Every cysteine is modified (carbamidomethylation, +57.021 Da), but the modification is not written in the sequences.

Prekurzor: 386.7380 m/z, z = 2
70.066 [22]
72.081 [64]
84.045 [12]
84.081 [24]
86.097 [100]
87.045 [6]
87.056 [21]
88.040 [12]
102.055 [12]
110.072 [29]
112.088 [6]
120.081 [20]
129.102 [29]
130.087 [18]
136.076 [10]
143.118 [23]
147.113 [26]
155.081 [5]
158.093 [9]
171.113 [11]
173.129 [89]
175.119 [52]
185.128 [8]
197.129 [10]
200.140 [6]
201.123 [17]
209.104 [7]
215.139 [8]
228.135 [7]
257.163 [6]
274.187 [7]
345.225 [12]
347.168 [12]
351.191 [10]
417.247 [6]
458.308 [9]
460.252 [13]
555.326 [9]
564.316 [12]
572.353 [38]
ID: SLNLAVR (prob. 98%)
Modifications: none
Calculated mass: 771.4603 Da
Mass error: +1.5 ppm
Intensity explained: 62%
Bond coverage: 5 of 6
Species: Caenorhabditis elegans
Order taken from the database: S1-L2
Peaks accounted for: y1 (175.12), y2 (274.19), y3 (345.23), y4 (458.31), y5 (572.35), b2 (201.12), y1-NH3 (158.09), y2-NH3 (257.16), y5-NH3 (555.33), a2 (173.13), int. AV-CO (143.12), int. AV (171.11), int. LA (185.13), int. LN-CO (200.14), int. LN (228.14), imm. V (72.08), imm. L/I (86.10), imm. N (87.06), imm. R-NH3 (112.09)

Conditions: The study covers Caenorhabditis elegans and Homo sapiens. The peptides come from proteins digested with trypsin. The spectra come from Q Exactive HF, and fragmentation was by HCD.